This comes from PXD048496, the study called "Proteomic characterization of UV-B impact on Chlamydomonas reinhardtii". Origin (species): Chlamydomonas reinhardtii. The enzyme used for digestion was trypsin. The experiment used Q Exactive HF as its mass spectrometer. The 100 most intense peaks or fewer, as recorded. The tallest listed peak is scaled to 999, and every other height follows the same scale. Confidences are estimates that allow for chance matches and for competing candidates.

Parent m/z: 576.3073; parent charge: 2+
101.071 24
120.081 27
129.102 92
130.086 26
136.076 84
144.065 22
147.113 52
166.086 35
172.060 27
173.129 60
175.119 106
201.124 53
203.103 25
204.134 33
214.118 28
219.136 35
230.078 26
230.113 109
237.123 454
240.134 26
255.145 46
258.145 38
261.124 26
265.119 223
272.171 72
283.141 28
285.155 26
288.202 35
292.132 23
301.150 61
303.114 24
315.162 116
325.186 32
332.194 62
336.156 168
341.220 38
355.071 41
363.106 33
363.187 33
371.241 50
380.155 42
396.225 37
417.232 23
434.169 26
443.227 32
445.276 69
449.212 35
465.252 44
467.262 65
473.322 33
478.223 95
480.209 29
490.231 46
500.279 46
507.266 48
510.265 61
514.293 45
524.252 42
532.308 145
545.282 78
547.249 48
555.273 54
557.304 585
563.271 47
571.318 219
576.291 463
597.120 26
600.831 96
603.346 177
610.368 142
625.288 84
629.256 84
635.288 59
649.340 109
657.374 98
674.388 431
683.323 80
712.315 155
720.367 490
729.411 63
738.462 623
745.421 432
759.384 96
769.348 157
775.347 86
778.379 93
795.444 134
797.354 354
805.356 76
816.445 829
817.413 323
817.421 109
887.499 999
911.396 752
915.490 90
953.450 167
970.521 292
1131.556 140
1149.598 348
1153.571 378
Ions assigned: 147.113: y1; 204.134: y2; 332.194: y3; 445.276: y4; 532.308: y5; 603.346: y6; 674.388: y7; 745.421: y8; 887.499: y10; 265.119: b2; 336.156: b3; 129.102: y1-H2O; 130.086: y1-NH3; 315.162: y3-NH3; 514.293: y5-H2O; 237.123: a2; 214.118: AAA internal; 230.113: AAS internal; 285.155: AAAA internal; 301.150: AAAS internal; 101.071: imm(Q); 136.076: imm(Y)
Top candidate: TYAAAAASLQGK
Confidence in the match: 99%
Mods: none | Molecular formula: C50H82N14O17 | Theoretical neutral mass: 1150.5982 Da | Precursor mass error: +1.6 ppm | Explained intensity: 28% | Cleavages seen: 10 of 11 | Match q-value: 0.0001 | Neutral mass: 1150.600 Da | Order taken from the database: T1-Y2
Likely co-fragmented peptide: DGGGDRAPANPYGEVPR, 3+, precursor 576.61. Ions: 175.119: y1; 230.078: b3; 272.171: y2; 371.241: y3; 500.279: y4; 557.304: y5; 720.367: y6; 797.354: b9; 817.421: y7; 911.396: b10